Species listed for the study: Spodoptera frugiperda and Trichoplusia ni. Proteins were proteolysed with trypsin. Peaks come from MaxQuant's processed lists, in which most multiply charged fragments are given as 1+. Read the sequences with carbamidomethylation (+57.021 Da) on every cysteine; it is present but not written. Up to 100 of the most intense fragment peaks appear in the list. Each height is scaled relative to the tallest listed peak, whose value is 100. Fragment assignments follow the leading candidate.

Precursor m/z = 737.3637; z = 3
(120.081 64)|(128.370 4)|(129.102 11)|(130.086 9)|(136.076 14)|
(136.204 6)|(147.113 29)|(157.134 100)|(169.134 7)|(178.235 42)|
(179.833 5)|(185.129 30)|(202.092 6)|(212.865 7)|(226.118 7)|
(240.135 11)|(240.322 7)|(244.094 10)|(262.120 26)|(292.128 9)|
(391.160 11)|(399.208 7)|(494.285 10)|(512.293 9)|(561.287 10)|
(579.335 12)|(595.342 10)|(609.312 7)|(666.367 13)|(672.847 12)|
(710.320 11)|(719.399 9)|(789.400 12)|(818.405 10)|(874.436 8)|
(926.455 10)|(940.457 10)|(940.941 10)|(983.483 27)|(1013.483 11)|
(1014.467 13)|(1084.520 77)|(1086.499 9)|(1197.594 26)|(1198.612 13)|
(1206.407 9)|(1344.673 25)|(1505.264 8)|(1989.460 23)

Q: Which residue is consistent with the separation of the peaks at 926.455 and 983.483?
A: Observed 57.028, residue mass 57.021, matched to glycine (G).

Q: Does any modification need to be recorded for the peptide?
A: No, nothing to report.

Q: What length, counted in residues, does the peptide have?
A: 19 residues long.

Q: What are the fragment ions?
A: 147.113 (y1); 561.287 (y5); 789.400 (y7); 926.455 (y8); 983.483 (y9); 1084.520 (y10); 1197.594 (y11); 1344.673 (y12); 672.847 (y12++); 818.405 (y14++); 185.129 (b2); 1013.483 (b8); 129.102 (y1-H2O); 130.086 (y1-NH3); 157.134 (a2); 244.094 (NE internal); 262.120 (FN internal); 292.128 (YQ internal); 391.160 (FNE internal); 120.081 (Imm-F); 136.076 (Imm-Y)

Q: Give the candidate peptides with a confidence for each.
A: AIFNEYQFLTGHDIDDAIK
Reliability: 99%

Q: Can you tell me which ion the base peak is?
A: m/z 157.134 is a2: the first 2 residues (AI), charge 1+, minus CO.

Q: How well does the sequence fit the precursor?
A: The calculated value is m/z 737.3637, and the resulting error is +0.1 ppm.

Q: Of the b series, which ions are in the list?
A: b2 and b8.

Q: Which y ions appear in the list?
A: y1, y5, y7, y8, y9, y10, y11, y12 and y14.